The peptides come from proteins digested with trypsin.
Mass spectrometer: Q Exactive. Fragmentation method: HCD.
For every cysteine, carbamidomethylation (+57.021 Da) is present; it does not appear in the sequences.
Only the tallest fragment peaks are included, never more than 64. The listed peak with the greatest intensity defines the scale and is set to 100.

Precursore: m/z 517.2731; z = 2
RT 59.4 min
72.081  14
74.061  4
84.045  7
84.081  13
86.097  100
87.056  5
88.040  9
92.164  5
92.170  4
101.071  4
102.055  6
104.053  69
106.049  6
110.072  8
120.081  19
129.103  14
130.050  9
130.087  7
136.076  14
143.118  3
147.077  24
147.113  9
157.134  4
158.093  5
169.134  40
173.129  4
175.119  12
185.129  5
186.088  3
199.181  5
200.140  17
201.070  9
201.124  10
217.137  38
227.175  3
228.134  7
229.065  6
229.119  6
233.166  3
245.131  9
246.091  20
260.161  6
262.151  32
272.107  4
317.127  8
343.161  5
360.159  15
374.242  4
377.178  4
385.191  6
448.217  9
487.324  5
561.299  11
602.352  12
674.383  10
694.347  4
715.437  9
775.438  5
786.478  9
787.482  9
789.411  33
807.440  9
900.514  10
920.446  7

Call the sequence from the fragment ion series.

The neutral mass of the precursor (m/z 517.2731, 2+) is 1032.532 Da.

y series read C-terminus first; origin at water plus a proton (19.018):
y1 175.119: +156.101 = R
y2 262.151: +87.032 = S
y3 377.178: +115.027 = D
y4 448.217: +71.039 = A
y5 561.299: +113.082 = L/I
y6 674.383: +113.084 = L/I
y7 789.411: +115.028 = D
y8 920.446: +131.035 = M
Last y -> MH+ (whole peptide): 113.09 = L/I

From a start of one proton (1.007), the b ions read from the N-terminal end:
b2 245.131: +244.124 = a mass that would fit F + P, or L/I + M
b3 360.159: +115.028 = D

It matches LMDLLADSR, which is 1032.527 Da by calculation. Telling L from I takes more than these masses.

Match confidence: 99%
Ions assigned: [(86.097, "Imm-L/I"), (104.053, "Imm-M"), (217.137, "a2"), (789.411, "y7"), (262.151, "y2"), (360.159, "b3"), (175.119, "y1"), (561.299, "y5"), (201.124, "internal DL-28"), (674.383, "y6"), (448.217, "y4"), (88.040, "Imm-D"), (245.131, "b2"), (920.446, "y8"), (229.119, "internal DL"), (158.093, "y1-17"), (185.129, "internal LA"), (199.181, "internal LL-28"), (377.178, "y3"), (157.134, "internal LA-28"), (227.175, "internal LL")]